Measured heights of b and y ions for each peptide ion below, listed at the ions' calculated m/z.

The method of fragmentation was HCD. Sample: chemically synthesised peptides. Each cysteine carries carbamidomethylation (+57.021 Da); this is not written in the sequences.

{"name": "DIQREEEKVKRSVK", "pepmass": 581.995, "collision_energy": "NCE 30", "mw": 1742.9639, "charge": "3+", "masses": [147.113,229.118,246.181,309.208,333.213,357.177,358.742,422.790,487.311,489.314,513.278,551.833,564.288,616.354,617.409,628.336,642.321,694.404,706.386,716.478,758.434,771.363,799.436,844.573,900.406,1028.501], "heights": [56,15,11,5,6,5,28,74,100,29,9,35,50,8,79,11,32,21,11,86,54,74,65,13,82,22], "label": ["y1","b2","y2","y5++","y3","b3","y6++","y7++","y8++","y4","b4","y9++","b9++","y10++","y5","b10++","b5","y11++","b11++","y6","y12++","b6","b13++","y7","b7","b8"]}

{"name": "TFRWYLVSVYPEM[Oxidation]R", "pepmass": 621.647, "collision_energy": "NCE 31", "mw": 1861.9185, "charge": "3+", "masses": [175.119,249.123,274.628,322.154,356.160,377.687,405.224,434.229,451.197,483.763,527.279,548.250,576.814,591.304,711.313,754.367,810.381,867.451,897.413,966.520,996.482,1053.552,1152.620,1315.683], "heights": [5,1,31,12,21,4,4,7,5,3,5,100,1,4,61,25,13,56,33,21,5,22,20,3], "label": ["y1","b2","y4++","y2","y5++","b5++","b3","b6++","y3","b7++","b8++","y4","b9++","b4","y5","b5","y6","b6","y7","b7","y8","b8","b9","b10"]}

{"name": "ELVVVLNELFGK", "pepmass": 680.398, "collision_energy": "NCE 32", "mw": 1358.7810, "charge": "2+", "masses": [147.113,204.134,243.134,342.202,351.203,410.732,441.271,460.266,464.287,509.800,540.339,593.329,653.423,707.372,767.466,820.456,896.509,919.525,1018.593,1117.662], "heights": [3,16,100,49,32,1,19,1,17,1,4,9,1,34,1,64,1,73,58,21], "label": ["y1","y2","b2","b3","y3","y7++","b4","y8++","y4","y9++","b5","y5","b6","y6","b7","y7","b8","y8","y9","y10"]}